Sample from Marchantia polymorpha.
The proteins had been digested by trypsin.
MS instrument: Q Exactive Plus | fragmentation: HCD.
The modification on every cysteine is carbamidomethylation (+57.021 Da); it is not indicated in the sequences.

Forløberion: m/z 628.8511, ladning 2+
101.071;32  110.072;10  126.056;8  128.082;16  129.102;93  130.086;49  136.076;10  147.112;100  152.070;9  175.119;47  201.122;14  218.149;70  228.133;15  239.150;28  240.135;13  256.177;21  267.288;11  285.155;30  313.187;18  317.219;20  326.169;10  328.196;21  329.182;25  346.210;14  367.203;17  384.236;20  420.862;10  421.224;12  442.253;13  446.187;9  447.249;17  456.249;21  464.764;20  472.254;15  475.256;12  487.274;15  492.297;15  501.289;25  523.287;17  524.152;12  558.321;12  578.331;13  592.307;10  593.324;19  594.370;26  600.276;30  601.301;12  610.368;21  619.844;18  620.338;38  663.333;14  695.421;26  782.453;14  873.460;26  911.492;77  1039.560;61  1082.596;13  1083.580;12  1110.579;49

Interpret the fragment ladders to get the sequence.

The 2+ precursor at m/z 628.8511 corresponds to a neutral mass of 1255.688 Da.

y series from the C-terminal end, starting value H2O + H+ (19.018):
y1 147.112: +128.094 = K
y2 218.149: +71.037 = A
y3 346.210: +128.061 = Q
y4 475.256: +129.046 = E
y6 663.333: +188.077 = a gap that may be G + M, or S + T (this step gives no order)
y8 873.460: +210.127 = a gap that may be L/I + P (this step gives no order)
MH+ - last y ion: 383.23 = a gap, left open

b series, read from the N-terminus, beginning at a proton (1.007):
b2 256.177: +255.170 = a gap that may be R + V (this step gives no order)
b3 384.236: +128.059 = Q
b5 594.370: +210.134 = a gap that may be L/I + P (this step gives no order)
b6 695.421: +101.051 = T
b7 782.453: +87.032 = S
b8 911.492: +129.039 = E
b9 1039.560: +128.068 = Q
b10 1110.579: +71.019 = A
Remainder from the last b ion to MH+ minus water: 128.11 = K

Together the steps give [255.170 Da]Q[210.134 Da]TSEQAK, with each open stretch written as its mass.

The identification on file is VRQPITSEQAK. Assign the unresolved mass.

The gap of 255.170 is VR, calculated 255.170.
The gap of 210.134 is PI, calculated 210.137.
Its calculated mass is 1255.688 Da, and the precursor gives 1255.688.

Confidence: 99%
Fragment annotation: [(101.071, "imm Q"), (129.102, "y1-H2O"), (130.086, "y1-NH3"), (147.112, "y1"), (201.122, "y2-NH3"), (218.149, "y2"), (239.150, "b2-NH3"), (256.177, "b2"), (328.196, "y3-H2O"), (329.182, "y3-NH3"), (346.210, "y3"), (367.203, "b3-NH3"), (384.236, "b3"), (446.187, "TSEQ internal"), (447.249, "b8-H2O++"), (456.249, "b8++"), (475.256, "y4"), (594.370, "b5"), (619.844, "precursor-H2O++"), (620.338, "precursor-NH3++"), (663.333, "y6"), (695.421, "b6"), (782.453, "b7"), (873.460, "y8"), (911.492, "b8"), (1039.560, "b9"), (1082.596, "a10"), (1110.579, "b10")]